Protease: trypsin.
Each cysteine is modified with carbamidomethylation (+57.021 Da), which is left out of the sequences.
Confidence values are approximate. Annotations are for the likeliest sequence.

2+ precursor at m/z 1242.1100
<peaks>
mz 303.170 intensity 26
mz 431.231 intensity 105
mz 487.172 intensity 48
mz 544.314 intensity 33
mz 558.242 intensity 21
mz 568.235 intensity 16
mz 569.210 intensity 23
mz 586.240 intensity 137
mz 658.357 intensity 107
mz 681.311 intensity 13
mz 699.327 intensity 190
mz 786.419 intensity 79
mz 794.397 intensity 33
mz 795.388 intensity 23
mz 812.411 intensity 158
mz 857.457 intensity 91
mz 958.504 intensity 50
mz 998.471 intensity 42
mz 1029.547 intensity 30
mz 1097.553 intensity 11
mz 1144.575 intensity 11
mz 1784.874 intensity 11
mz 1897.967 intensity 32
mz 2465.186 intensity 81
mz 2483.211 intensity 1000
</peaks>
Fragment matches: 431.23 = y3 +QQR | 544.31 = y4 +I | 658.36 = y5 +N | 786.42 = y6 +Q | 857.46 = y7 +A | 958.50 = y8 +T | 1029.55 = y9 +A | 1144.58 = y10 +D | 1784.87 = y16 | 1897.97 = y17 +I | 487.17 = b5 | 586.24 = b6 +V | 699.33 = b7 +I | 812.41 = b8 +I | 998.47 = b10 +GE | 1097.55 = b11 +V | 568.24 = b6-H2O | 569.21 = b6-NH3 | 681.31 = b7-H2O | 794.40 = b8-H2O | 795.39 = b8-NH3 | 2483.21 = precursor
Ranked matches:
- DADGQVIIGEVNQDATAQNIQQR, 99%
Theoretical neutral mass: 2482.2048 Da; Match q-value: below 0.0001; Neutral mass: 2482.205 Da; Order not fixed by the main ion series: D1-Q5, G9-E10, N12-Q13, Q21-R23